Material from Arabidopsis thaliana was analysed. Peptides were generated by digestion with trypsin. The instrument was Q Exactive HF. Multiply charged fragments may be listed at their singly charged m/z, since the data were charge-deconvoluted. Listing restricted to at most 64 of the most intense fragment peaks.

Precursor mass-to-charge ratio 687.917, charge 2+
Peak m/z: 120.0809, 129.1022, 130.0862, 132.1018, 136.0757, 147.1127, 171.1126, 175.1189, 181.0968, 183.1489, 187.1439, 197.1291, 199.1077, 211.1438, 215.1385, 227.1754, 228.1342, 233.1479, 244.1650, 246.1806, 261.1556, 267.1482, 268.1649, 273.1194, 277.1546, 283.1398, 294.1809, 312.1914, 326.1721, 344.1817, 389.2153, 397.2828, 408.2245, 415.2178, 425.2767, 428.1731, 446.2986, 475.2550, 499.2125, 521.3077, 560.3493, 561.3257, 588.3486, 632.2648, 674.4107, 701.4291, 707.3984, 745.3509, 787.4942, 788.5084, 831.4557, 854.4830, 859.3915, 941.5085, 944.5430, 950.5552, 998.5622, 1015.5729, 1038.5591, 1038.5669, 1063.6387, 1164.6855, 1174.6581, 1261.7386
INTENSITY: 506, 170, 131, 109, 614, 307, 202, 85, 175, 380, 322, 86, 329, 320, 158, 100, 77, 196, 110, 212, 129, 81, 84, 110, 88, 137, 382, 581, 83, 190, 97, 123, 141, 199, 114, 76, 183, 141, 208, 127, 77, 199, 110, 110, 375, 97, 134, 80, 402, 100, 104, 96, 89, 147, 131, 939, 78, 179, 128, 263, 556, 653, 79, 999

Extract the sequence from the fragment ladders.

The 2+ precursor ion, m/z 687.917, has neutral mass 1373.819 Da.

The y ions, taken from the C-terminus, build up from water plus a proton (19.018):
y1 147.1127: +128.0949 = K
y2 246.1806: +99.0679 = V
y4 446.2986: +200.1180 = tentatively L/I + S, or T + V, order unknown
y5 561.3257: +115.0271 = D
y6 674.4107: +113.0850 = L/I
y7 787.4942: +113.0835 = L/I
y8 950.5552: +163.0610 = Y
y9 1063.6387: +113.0835 = L/I
y10 1164.6855: +101.0468 = T
y11 1261.7386: +97.0531 = P
Gap from the last y ion to MH+: 113.09 = L/I

The b ladder begins at 1.007 (a proton) and is read from the N-terminus:
b2 211.1438: +210.1365 = tentatively L/I + P, order unknown
b3 312.1914: +101.0476 = T
b4 425.2767: +113.0853 = L/I
b6 701.4291: +276.1524 = tentatively L/I + Y, order unknown

So far the sequence reads LPTLYLLD<200.1180>VK, with masses in place of the unread parts. L is written for L/I.

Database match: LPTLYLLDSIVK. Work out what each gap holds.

SI accounts for the 200.1180 gap (calc. 200.116).
The peptide's calculated mass is 1373.817 Da.

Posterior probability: 99%
Identified fragments: 147.1127 = y1+ +K | 246.1806 = y2+ +V | 446.2986 = y4+ +SI | 561.3257 = y5+ +D | 674.4107 = y6+ +L | 787.4942 = y7+ +L | 950.5552 = y8+ +Y | 1063.6387 = y9+ +L | 1164.6855 = y10+ +T | 1261.7386 = y11+ +P | 211.1438 = b2+ +LP | 312.1914 = b3+ +T | 425.2767 = b4+ +L | 701.4291 = b6+ +YL | 129.1022 = y1-H2O+ | 130.0862 = y1-NH3+ | 294.1809 = b3-H2O+ | 998.5622 = b9-H2O+ | 183.1489 = a2+ | 397.2828 = a4+ | 171.1126 = internal-PT-CO | 181.0968 = internal-PT-H2O | 187.1439 = internal-TL-CO | 197.1291 = internal-TL-H2O | 199.1077 = internal-PT | 215.1385 = internal-TL | 227.1754 = internal-LL | 277.1546 = internal-LY | 415.2178 = internal-DSIV | 475.2550 = internal-PTLY | 136.0757 = imm(Y)